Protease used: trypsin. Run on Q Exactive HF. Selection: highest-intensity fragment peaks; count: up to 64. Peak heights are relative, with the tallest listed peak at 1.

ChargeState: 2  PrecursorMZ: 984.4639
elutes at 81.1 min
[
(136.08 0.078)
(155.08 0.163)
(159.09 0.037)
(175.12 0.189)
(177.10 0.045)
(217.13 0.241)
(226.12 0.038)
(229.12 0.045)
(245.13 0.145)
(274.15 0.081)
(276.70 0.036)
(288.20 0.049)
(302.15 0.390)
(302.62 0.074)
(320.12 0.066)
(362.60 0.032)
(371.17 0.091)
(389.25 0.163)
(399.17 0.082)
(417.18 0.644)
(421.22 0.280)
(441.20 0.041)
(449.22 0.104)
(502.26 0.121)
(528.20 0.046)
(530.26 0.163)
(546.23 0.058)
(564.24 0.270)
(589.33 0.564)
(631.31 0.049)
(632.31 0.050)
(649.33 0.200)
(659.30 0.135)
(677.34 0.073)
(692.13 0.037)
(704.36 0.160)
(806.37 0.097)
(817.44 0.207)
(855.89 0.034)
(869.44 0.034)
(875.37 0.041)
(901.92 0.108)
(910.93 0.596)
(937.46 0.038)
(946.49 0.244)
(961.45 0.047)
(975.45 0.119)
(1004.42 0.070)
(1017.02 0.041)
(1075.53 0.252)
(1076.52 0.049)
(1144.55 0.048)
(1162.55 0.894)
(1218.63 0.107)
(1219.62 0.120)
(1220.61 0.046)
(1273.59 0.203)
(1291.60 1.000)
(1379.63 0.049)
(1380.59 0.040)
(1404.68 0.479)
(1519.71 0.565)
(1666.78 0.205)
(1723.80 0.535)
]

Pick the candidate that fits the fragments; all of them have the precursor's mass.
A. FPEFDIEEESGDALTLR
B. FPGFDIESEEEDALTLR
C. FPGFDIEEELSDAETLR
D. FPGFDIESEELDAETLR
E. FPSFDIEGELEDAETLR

D
Matching b and y ions: 6 for A, 19 for B, 19 for C, 21 for D and 12 for E.

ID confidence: very high
Assigned peaks: internal PG 155.08 | y1 175.12 | a2 217.13 | internal DI 229.12 | b2 245.13 | a3 274.15 | y2 288.20 | b3 302.15 | internal GFD 320.12 | y3 389.25 | internal PGFD 417.18 | a4 421.22 | b4 449.22 | internal PGFDI 530.26 | b5-H2O 546.23 | b5 564.24 | y5 589.33 | a6 649.33 | internal PGFDIE 659.30 | b6 677.34 | y6 704.36 | b7 806.37 | y7 817.44 | y16-H2O++ 901.92 | y16++ 910.93 | y8 946.49 | p-H2O++ 975.45 | b9-H2O 1004.42 | y9 1075.53 | y10-H2O 1144.55 | y10 1162.55 | y11-H2O 1273.59 | y11 1291.60 | y12 1404.68 | y13 1519.71 | y14 1666.78 | y15 1723.80